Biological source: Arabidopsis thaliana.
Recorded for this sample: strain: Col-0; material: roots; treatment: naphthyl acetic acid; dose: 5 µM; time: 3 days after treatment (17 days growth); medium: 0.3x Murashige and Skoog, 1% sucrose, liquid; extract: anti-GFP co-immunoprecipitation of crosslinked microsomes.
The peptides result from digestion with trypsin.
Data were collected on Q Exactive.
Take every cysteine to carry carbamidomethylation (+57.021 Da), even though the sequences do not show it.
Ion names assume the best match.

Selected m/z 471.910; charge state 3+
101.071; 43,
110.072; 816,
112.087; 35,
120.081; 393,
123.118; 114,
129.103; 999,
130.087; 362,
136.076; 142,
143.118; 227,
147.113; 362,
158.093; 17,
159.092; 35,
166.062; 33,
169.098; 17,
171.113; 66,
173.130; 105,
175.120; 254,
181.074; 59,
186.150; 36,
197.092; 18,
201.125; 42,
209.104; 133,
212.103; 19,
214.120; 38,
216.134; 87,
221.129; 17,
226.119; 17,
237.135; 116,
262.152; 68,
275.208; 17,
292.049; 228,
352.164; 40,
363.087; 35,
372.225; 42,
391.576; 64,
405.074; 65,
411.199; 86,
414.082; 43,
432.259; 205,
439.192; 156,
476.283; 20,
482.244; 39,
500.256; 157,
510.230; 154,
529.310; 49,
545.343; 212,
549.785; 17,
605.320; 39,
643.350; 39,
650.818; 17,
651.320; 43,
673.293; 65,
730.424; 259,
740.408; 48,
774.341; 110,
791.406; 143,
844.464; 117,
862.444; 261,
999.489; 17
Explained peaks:
ion	m/z
y1 +K	147.113
y2 +K	275.208
y4 +NS	476.283
y5 +E	605.320
y6 +W	791.406
y7 +A	862.444
y8^2+ +H	500.256
y9^2+ +V	549.785
y11^2+ +SD	650.818
b2 +IS	201.125
y1-H2O	129.103
y1-NH3	130.087
a2	173.130
int. DVH	352.164
int. SDVH	439.192
immonium H	110.072
immonium W	159.092
Best match: ISDVHAWENSKK (99%)
Modifications: none
Formula: C62H96N18O20
Explained intensity: 48%
Bonds covered: 10 of 11
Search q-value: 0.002
Order taken from the database: N9-S10
Probably co-isolated: VNGQLAVSR (2+, m/z 472.27): y1 175.120, b2 214.120, y2 262.152, y4 432.259, y5 545.343, y7 730.424, y8 844.464